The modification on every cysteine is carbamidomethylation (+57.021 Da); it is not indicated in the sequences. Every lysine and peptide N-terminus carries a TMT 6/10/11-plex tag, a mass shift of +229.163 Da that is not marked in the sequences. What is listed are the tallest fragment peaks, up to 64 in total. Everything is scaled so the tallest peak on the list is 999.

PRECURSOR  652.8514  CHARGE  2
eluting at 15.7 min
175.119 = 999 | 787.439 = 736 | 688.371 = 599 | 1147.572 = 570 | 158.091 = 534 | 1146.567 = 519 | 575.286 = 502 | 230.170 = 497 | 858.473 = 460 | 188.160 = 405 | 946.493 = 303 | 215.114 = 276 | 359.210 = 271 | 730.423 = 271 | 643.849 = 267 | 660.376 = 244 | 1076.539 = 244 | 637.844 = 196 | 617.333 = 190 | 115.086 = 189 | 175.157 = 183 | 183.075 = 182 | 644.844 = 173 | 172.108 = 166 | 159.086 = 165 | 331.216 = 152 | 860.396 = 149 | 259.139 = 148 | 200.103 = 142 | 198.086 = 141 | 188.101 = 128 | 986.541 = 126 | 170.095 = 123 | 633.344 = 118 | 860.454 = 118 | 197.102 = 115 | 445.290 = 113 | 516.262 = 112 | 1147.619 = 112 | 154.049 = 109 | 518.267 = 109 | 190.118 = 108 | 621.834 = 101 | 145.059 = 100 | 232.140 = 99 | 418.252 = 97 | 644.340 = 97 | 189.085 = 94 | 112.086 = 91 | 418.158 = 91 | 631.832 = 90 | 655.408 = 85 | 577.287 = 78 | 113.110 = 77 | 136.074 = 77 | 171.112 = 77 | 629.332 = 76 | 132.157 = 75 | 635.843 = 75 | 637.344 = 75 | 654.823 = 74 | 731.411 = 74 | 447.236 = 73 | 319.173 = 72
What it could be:
* ESEIVAQSGR: 0.99
Calculated monoisotopic mass: 1303.6935 Da
Error: -4.0 ppm
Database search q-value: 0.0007
Order taken from the database: S2-E3
Fragment matches: 112.086 = immonium R-17 | 145.059 = internal SG | 158.091 = y_1-17 | 171.112 = internal VA | 172.108 = internal AQ-28 | 175.119 = y_1 | 200.103 = internal AQ | 215.114 = y_2-17 | 230.170 = cleaved tag | 232.140 = y_2 | 319.173 = y_3 | 331.216 = a_1 | 359.210 = b_1 | 418.252 = a_2 | 447.236 = y_4 | 518.267 = y_5 | 575.286 = b_3 | 617.333 = y_6 | 643.849 = p-18^2+ | 644.340 = p-17^2+ | 660.376 = a_4 | 688.371 = b_4 | 730.423 = y_7 | 787.439 = b_5 | 858.473 = b_6 | 946.493 = y_9 | 986.541 = b_7

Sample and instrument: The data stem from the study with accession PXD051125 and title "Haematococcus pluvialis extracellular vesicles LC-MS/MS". The study profiles the proteins of extracellular vesicles isolated from the culture medium of the microalga Haematococcus pluvialis at three growth stages (green vegetative motile, green nonmotile, red nonmotile cyst), grown under high light and sodium acetate stress. Two biological replicates per stage were TMT-labelled, pooled, and fractionated by HPLC before LC-MS/MS. The proteins underwent trypsin digestion.